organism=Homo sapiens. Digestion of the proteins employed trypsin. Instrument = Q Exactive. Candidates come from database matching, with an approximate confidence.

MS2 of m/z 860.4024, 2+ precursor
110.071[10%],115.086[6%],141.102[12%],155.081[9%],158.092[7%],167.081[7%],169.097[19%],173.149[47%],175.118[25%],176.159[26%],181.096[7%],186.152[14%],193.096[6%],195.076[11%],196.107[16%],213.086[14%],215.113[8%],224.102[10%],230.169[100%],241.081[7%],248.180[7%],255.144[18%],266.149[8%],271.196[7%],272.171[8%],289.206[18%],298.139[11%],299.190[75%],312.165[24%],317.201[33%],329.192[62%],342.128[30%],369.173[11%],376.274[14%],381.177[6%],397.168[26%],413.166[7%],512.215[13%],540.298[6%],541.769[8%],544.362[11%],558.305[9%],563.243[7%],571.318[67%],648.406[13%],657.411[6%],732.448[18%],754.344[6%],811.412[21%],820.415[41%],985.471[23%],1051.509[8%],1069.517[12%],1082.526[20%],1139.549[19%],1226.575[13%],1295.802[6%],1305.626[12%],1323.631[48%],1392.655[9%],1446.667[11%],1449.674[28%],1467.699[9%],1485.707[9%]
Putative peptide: (+229.16)-S(+79.97)PSGPPAMDLEGPR, very strong
PTMs: a TMT 6/10/11-plex tag on the N-terminus and phosphorylation on S1
Monoisotopic mass: 1718.7902 Da
Error: +0.0 ppm
Intensity explained: 47%
Source protein: Amyloid-beta A4 precursor protein-binding family A member 3 (APBA3, O96018)
Observed mass: 1718.790 Da
Annotated peaks:
| m/z | ion |
|---|---|
| 230.169 | tag ion |
| 571.318 | y(5) |
| 329.192 | y(3) |
| 1323.631 | y(13) |
| 397.168 | b(1) |
| 175.118 | y(1) |
| 312.165 | y(3)-NH3 |
| 985.471 | y(9) |
| 811.412 | p-H3PO4++ |
| 1082.526 | y(10) |
| 1139.549 | y(11) |
| 255.144 | y(2)-NH3 |
| 512.215 | int PPAMD |
| 1226.575 | y(12) |
| 1305.626 | y(13)-H2O |
| 369.173 | a(1) |
| 541.769 | y(10)++ |
| 266.149 | int PPA |
| 272.171 | y(2) |
| 1051.509 | b(9)-H3PO4 |
| 158.092 | y(1)-NH3 |
| 563.243 | b(3)-H2O |
| 540.298 | b(4)-H3PO4 |